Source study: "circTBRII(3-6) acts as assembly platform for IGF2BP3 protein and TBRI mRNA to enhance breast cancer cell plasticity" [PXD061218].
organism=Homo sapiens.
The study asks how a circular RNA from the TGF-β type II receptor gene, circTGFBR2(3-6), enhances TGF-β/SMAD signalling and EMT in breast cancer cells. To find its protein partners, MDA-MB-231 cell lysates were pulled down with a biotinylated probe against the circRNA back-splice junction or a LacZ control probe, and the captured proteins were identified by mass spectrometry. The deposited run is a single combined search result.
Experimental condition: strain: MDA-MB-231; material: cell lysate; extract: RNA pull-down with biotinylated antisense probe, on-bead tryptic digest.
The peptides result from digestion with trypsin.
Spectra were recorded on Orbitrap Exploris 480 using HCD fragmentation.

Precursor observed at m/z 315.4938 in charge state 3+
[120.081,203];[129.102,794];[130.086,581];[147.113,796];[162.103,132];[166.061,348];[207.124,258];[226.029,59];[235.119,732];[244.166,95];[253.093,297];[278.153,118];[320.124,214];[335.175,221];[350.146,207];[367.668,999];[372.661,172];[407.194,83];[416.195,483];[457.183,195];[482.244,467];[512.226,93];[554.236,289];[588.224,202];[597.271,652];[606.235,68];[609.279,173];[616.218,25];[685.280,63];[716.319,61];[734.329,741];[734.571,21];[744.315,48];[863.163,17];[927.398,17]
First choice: IPHDFGMK
Posterior probability: 99%
PTMs: none; Chemical formula: C43H65N11O11S; Precursor error: +1.1 ppm; Backbone bonds with an ion: 7 of 7; Source protein: Poly [ADP-ribose] polymerase 1 (PARP1, P09874); Location: 740-747; Observed mass: 943.460 Da; Cleavage: one end was not made by the enzyme; Order not shown by the fragments: none
Peak identities:
| m/z | ion |
|---|---|
| 120.081 | immonium F |
| 129.102 | y1-18 |
| 130.086 | y1-17 |
| 147.113 | y1 |
| 207.124 | internal-PH-28 |
| 235.119 | internal-PH |
| 253.093 | internal-HD |
| 278.153 | y2 |
| 320.124 | internal-DFG |
| 335.175 | y3 |
| 350.146 | internal-PHD |
| 367.668 | y6^2+ |
| 407.194 | y7-18^2+ |
| 416.195 | y7^2+ |
| 457.183 | internal-HDFG |
| 482.244 | y4 |
| 554.236 | internal-PHDFG |
| 597.271 | y5 |
| 685.280 | internal-PHDFGM |
| 716.319 | y6-18 |
| 734.329 | y6 |